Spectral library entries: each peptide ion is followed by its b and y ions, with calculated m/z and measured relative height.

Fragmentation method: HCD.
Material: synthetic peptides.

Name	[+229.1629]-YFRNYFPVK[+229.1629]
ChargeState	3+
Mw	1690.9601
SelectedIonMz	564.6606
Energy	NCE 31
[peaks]
286.7021 [0.21] y3^2+
348.7052 [0.16] b3^2+
360.2363 [0.04] y4^2+
376.2757 [0.26] y1
393.2336 [0.04] b1
405.7266 [0.12] b4^2+
475.3441 [0.11] y2
487.2583 [0.16] b5^2+
540.3019 [0.04] b2
560.7925 [0.39] b6^2+
572.3969 [1.00] y3
609.3189 [0.07] b7^2+
650.3742 [0.07] y8^2+
658.8531 [0.08] b8^2+
719.4653 [0.12] y4
882.5287 [0.08] y5
973.5093 [0.03] b5
996.5716 [0.07] y6
1120.5778 [0.07] b6

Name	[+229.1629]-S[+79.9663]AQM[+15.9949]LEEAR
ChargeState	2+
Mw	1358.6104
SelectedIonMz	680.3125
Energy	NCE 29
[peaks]
175.1190 [0.32] y1
246.1561 [1.00] y2
375.1987 [0.30] y3
397.1686 [0.35] b1
504.2412 [0.10] y4
596.2643 [0.16] b3
617.3253 [0.15] y5
743.2997 [0.13] b4
764.3607 [0.08] y6
856.3837 [0.08] b5
892.4193 [0.06] y7
963.4564 [0.19] y8
985.4263 [0.17] b6
1114.4689 [0.23] b7
1185.5060 [0.08] b8

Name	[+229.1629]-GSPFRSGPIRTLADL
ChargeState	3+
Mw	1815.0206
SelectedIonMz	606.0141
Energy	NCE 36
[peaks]
132.1019 [0.45] y1
247.1288 [0.45] y2
287.1917 [0.12] b1
318.1660 [0.06] y3
374.2237 [1.00] b2
387.7266 [0.65] b5^2+
431.2500 [0.14] y4
449.7715 [0.04] y8^2+
459.7534 [0.47] b7^2+
471.2765 [0.04] b3
508.2798 [0.08] b8^2+
564.8218 [0.51] b9^2+
618.3448 [0.37] b4
688.3988 [0.08] y6
721.9094 [0.06] y13^2+
765.4254 [0.29] y14^2+
785.4568 [0.10] b13^2+
801.4828 [0.08] y7
898.5356 [0.18] y8
955.5571 [0.20] y9
1042.5891 [0.37] y10

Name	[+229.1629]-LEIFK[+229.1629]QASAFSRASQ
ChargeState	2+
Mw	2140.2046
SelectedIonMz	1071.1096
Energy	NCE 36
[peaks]
147.0764 [0.14] y1
343.2543 [0.35] b1
472.2969 [1.00] b2
585.3809 [0.38] b3
644.9051 [0.15] b7^2+
688.4211 [0.16] b8^2+
695.3471 [0.17] y6
723.9397 [0.21] b9^2+
732.4493 [0.21] b4
766.3842 [0.21] y7
797.4739 [0.12] b10^2+
835.4648 [0.39] y13^2+
853.4163 [0.31] y8
899.9861 [0.18] y14^2+
919.0405 [0.26] b12^2+
924.4534 [0.23] y9
954.5590 [0.10] b13^2+
998.0750 [0.28] b14^2+
1052.5120 [0.25] y10
1089.7073 [0.20] b5
1288.8030 [0.18] b7
1556.8383 [0.22] y12
1669.9224 [0.13] y13

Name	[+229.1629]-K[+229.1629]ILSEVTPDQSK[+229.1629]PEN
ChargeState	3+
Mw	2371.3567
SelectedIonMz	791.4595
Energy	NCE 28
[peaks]
294.2177 [0.01] b1^2+
350.7597 [0.03] b2^2+
359.1561 [0.24] y3
407.3018 [0.08] b3^2+
450.8178 [0.04] b4^2+
515.3391 [0.30] b5^2+
564.8733 [0.46] b6^2+
572.2958 [0.30] y8^2+
587.4281 [0.01] b1
615.3971 [1.00] b7^2+
622.8196 [0.10] y9^2+
700.5121 [0.01] b2
716.4140 [0.04] y4
721.4370 [0.15] b9^2+
803.4460 [0.07] y5
813.5963 [0.01] b3
828.9822 [0.03] b11^2+
931.5046 [0.05] y6
1007.6112 [0.12] b12^2+
1029.6709 [0.03] b5
1046.5316 [0.02] y7
1128.7393 [0.05] b6
1143.5844 [0.22] y8
1229.7870 [0.10] b7
1244.6320 [0.04] y9

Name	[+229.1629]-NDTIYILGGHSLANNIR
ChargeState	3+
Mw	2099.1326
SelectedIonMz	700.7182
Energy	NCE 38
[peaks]
175.1190 [0.30] y1
288.2030 [0.03] y2
344.2131 [0.04] b1
402.2459 [0.03] y3
459.2401 [0.19] b2
462.7541 [0.15] y8^2+
491.2649 [0.04] y9^2+
516.2889 [0.09] y4
519.7756 [0.10] y10^2+
560.2878 [0.46] b3
576.3176 [0.07] y11^2+
587.3260 [0.23] y5
632.8597 [0.01] y12^2+
657.3562 [0.03] b10^2+
673.3718 [1.00] b4
714.3913 [0.01] y13^2+
757.4142 [0.02] b12^2+
787.4421 [0.62] y7
836.4351 [0.91] b5
924.5010 [0.11] y8
949.5192 [0.28] b6
963.5178 [0.02] b16^2+
981.5225 [0.11] y9
1038.5439 [0.45] y10
1062.6033 [0.08] b7
1119.6248 [0.05] b8
1151.6279 [0.23] y11
1176.6462 [0.08] b9
1264.7120 [0.04] y12
1427.7754 [0.02] y13

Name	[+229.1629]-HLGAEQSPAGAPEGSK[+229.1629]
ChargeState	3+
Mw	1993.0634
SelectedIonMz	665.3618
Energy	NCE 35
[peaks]
304.6895 [0.05] b4^2+
367.2291 [0.09] b1
369.2108 [0.06] b5^2+
373.7159 [0.50] y5^2+
376.2757 [0.11] y1
409.2345 [0.02] y6^2+
433.2401 [0.19] b6^2+
463.3078 [0.07] y2
476.7561 [0.31] b7^2+
480.3132 [0.09] b2
520.3292 [0.40] y3
521.7902 [0.08] y9^2+
525.2825 [0.07] b8^2+
537.3347 [0.04] b3
560.8011 [0.14] b9^2+
589.3118 [0.18] b10^2+
608.3718 [0.11] b4
624.8303 [0.04] b11^2+
649.3718 [0.19] y4
737.4144 [0.17] b5
746.4246 [1.00] y5
817.4617 [0.05] y6
865.4730 [0.19] b6
874.4832 [0.11] y7
945.5203 [0.04] y8
952.5049 [0.26] b7
1042.5730 [0.07] y9
1120.5948 [0.02] b9
1177.6163 [0.04] b10
1248.6534 [0.10] b11

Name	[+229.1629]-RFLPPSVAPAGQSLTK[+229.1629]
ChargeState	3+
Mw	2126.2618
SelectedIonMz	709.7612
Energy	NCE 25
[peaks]
376.2757 [0.12] y1
477.3234 [0.38] y2
513.8185 [0.25] b7^2+
515.8083 [1.00] y8^2+
549.3371 [1.00] b8^2+
551.3269 [0.25] y9^2+
590.4075 [0.12] y3
633.3820 [0.25] b10^2+
646.4238 [0.12] b3
661.8928 [0.25] b11^2+
677.4395 [0.38] y4
725.9221 [0.38] b12^2+
741.4299 [0.25] y13^2+
769.4380 [0.25] b13^2+
825.9801 [0.25] b14^2+
862.5195 [0.25] y6
1026.6298 [0.12] b7
1030.6094 [0.50] y8
1097.6669 [0.62] b8

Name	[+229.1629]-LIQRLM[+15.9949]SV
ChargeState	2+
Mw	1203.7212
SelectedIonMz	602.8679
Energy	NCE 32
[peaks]
118.0863 [0.11] y1
205.1183 [0.58] y2
343.2543 [1.00] b1
352.1537 [0.20] y3
370.7527 [0.72] b4^2+
427.2947 [0.22] b5^2+
456.3383 [0.91] b2
465.2378 [0.09] y4
500.8124 [0.50] b6^2+
544.3284 [0.53] b7^2+
584.3969 [0.45] b3
621.3389 [0.09] y5
740.4980 [0.08] b4
749.3975 [0.21] y6
862.4815 [0.51] y7

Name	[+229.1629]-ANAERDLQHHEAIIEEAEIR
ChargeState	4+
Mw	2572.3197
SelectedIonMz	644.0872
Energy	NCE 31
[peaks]
175.1190 [0.08] y1
288.2030 [0.25] y2
417.2456 [0.03] y3
443.7326 [0.06] b6^2+
467.9110 [0.22] b10^3+
488.2827 [0.14] y4
510.9252 [0.72] b11^3+
525.6022 [0.06] y13^3+
534.6042 [1.00] b12^3+
563.2969 [0.31] y14^3+
564.3040 [0.17] b8^2+
572.2990 [0.33] b13^3+
609.9936 [0.06] b14^3+
617.3253 [0.22] y5
632.8334 [0.72] b9^2+
653.0078 [0.08] b15^3+
653.6729 [0.11] y16^3+
655.3409 [0.11] y11^2+
696.0220 [0.06] b16^3+
696.6871 [0.08] y17^3+
701.3629 [0.08] b10^2+
719.7010 [0.03] b17^3+
720.3661 [0.06] y18^3+
746.3679 [0.44] y6
762.7153 [0.03] b18^3+
765.8842 [0.06] b11^2+
801.4027 [0.11] b12^2+
844.4418 [0.03] y14^2+
857.9448 [0.08] b13^2+
859.4520 [0.50] y7
972.5360 [0.22] y8
1043.5731 [0.33] y9
1127.6007 [0.03] b8
1172.6157 [0.17] y10

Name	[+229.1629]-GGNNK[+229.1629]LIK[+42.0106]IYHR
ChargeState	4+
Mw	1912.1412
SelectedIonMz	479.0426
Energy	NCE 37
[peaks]
175.1190 [0.18] y1
238.1242 [0.02] y3^2+
287.1917 [0.05] b1
312.1779 [0.08] y2
344.2131 [0.07] b2
379.7190 [0.03] y5^2+
458.2561 [0.30] b3
465.2821 [1.00] b5^2+
475.2412 [0.25] y3
521.8241 [0.58] b6^2+
572.2990 [0.06] b4
578.3661 [0.22] b7^2+
588.3253 [0.29] y4
663.4189 [0.12] b8^2+
758.4308 [0.43] y5
871.5148 [0.15] y6
984.5989 [0.03] y7

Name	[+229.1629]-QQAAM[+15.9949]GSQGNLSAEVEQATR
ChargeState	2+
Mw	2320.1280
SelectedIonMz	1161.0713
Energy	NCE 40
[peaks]
175.1190 [0.43] y1
276.1666 [0.09] y2
347.2037 [0.10] y3
358.2288 [1.00] b1
475.2623 [0.41] y4
486.2874 [0.87] b2
557.3245 [0.68] b3
604.3049 [0.13] y5
628.3616 [0.57] b4
703.3734 [0.29] y6
775.3970 [0.05] b5
832.4159 [0.09] y7
903.4531 [0.14] y8
990.4850 [0.14] y9
1103.5691 [0.09] y10
1217.6121 [0.06] y11
1274.6335 [0.14] y12
1402.6921 [0.05] y13
1489.7241 [0.05] y14
1546.7456 [0.13] y15

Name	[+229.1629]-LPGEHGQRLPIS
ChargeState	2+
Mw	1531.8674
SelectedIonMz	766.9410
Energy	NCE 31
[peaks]
110.0706 [0.01] Imm-H
316.1867 [0.05] y3
343.2543 [0.63] b1
454.2591 [0.01] y8^2+
552.8092 [0.16] b8^2+
585.3719 [0.02] y5
595.8174 [0.19] y11^2+
609.3513 [0.08] b9^2+
626.3711 [0.11] b4
657.8776 [0.04] b10^2+
714.4197 [0.15] b11^2+
763.4300 [0.02] b5
770.4519 [0.08] y7
820.4515 [0.03] b6
907.5108 [0.18] y8
948.5101 [0.03] b7
1093.5748 [0.03] y10
1104.6112 [0.03] b8
1190.6277 [1.00] y11

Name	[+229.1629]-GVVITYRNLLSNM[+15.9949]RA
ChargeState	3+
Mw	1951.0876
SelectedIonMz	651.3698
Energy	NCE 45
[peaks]
246.1561 [0.16] y2
254.1208 [0.06] y4^2+
287.1917 [0.23] b1
386.2601 [0.63] b2
485.3285 [1.00] b3
509.8160 [0.15] b7^2+
566.8375 [0.16] b8^2+
594.2664 [0.02] y5
598.4125 [0.50] b4
623.3795 [0.14] b9^2+
679.9215 [0.11] b10^2+
699.4603 [0.31] b5
723.4375 [0.10] b11^2+
780.4590 [0.13] b12^2+
862.5236 [0.06] b6